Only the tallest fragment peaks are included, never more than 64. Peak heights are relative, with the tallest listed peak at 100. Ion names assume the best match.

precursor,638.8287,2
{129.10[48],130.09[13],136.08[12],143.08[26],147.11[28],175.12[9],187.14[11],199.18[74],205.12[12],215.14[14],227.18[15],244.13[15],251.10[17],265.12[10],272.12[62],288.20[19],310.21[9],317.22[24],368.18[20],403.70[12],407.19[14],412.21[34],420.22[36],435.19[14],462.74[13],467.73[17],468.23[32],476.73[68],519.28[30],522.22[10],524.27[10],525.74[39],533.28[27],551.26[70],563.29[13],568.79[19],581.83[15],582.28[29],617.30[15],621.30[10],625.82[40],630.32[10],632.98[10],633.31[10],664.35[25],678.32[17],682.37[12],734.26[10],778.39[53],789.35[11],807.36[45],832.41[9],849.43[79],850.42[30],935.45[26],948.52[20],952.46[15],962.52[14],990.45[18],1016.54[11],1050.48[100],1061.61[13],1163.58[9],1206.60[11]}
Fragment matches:
y(1) +K: 147.11
y(3) +GL: 317.22
y(5) +MD: 563.29
y(6) +D: 678.32
y(7) +E: 807.36
y(8) +K: 935.45
y(8)++: 468.23
y(9) +D: 1050.48
y(9)++: 525.74
y(10)++ +I: 582.28
b(2) +LI: 227.18
y(1)-H2O: 129.10
y(1)-NH3: 130.09
y(7)-H2O: 789.35
a(2): 199.18
Match: LIDKEDMDGLK
How sure: high
Modified residues: none | Molecular formula: C54H93N13O20S | Monoisotopic mass: 1275.6381 Da | Backbone bonds with an ion: 8 of 10 | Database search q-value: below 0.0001 | Species: Methanococcus maripaludis | Measured neutral mass: 1275.643 Da | Order taken from the database: M7-D8, G9-L10
Further peaks fit a co-eluting peptide: KRGHTQDEIANIMGTSR, 3+, precursor 638.66. Ions: y(1) 175.12, y(4) 420.22, y(5) 551.26, y(6) 664.35, y(7) 778.39, b(8) 952.46

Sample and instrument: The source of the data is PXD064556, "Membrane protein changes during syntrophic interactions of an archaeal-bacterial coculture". The study's record names Nitratidesulfovibrio vulgaris str. Hildenborough and Methanococcus maripaludis S2. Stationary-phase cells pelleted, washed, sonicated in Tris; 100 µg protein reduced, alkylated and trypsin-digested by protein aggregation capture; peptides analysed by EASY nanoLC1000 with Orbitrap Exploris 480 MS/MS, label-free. Recorded for this sample: treatment: monoculture; material: whole cells; medium: CCMA medium, anaerobic, 37 °C; time: stationary phase. Protease for the digest: trypsin. Instrument used: Orbitrap Exploris 480. Fragmentation used: HCD.